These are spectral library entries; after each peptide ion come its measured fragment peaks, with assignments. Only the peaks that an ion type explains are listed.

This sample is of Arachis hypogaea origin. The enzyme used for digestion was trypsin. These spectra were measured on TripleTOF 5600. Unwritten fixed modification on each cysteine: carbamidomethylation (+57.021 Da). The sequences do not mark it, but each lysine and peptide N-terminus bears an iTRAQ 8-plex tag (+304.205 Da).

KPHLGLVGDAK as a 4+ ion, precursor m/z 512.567
110.072 90 H immonium
362.240 43 b4^3
381.245 48 b5^3
388.240 85 y5-H2O^2
451.322 82 y1
522.361 38 y2
737.510 34 b1
834.562 28 b2
943.632 32 a3
971.616 100 b3
1141.721 43 b5
Conf.: 0.98

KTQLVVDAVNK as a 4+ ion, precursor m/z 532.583
305.209 29 cleaved tag
451.313 100 y1
548.342 18 y2-NH3
565.359 84 y2
737.498 21 b1
838.555 17 b2
966.612 70 b3
1079.688 64 b4
1178.755 42 b5
1392.847 64 b7
1463.919 26 b8
Conf.: 0.99

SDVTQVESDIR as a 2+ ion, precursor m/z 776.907
175.117 16 y1
288.203 86 y2
606.343 14 b3
707.397 8 b4
835.442 19 b5
846.428 8 y7
934.512 11 b6
947.474 15 y8
1046.560 19 y9
1248.593 21 b9-NH3
1265.596 8 b9
1552.807 100 prec
Conf.: 0.99